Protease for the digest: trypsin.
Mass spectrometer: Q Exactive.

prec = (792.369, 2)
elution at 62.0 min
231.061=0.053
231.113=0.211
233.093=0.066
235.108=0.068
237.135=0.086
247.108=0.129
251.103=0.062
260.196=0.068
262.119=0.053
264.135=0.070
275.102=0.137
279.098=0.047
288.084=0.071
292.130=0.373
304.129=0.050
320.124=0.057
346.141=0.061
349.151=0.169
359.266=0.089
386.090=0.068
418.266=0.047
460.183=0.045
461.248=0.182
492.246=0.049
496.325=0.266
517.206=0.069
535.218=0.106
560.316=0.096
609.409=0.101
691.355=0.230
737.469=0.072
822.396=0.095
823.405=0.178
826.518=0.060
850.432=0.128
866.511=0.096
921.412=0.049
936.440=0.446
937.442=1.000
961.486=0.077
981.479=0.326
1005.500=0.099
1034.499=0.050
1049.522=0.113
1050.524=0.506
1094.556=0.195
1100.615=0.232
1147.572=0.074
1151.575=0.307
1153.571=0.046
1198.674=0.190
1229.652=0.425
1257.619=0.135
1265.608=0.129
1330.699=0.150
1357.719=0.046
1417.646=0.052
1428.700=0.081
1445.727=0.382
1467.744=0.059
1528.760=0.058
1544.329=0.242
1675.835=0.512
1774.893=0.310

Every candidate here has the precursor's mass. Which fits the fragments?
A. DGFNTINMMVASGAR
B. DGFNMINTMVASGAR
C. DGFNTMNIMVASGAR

It is A, DGFNTINMMVASGAR. Match counts for b and y ions: 8 for A, 4 for B and 6 for C.

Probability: 99%
Assigned peaks: 292.13 = a3, 320.12 = b3, 461.25 = y5, 517.21 = b5-H2O, 535.22 = b5, 560.32 = y6, 691.36 = y7, 822.40 = y8, 936.44 = y9, 1049.52 = y10
Apparently also in the isolation window: NIPIILETAAMNER, 2+, precursor 792.93. Ions: 921.41 = y8, 1034.50 = y9, 1147.57 = y10, 1357.72 = y12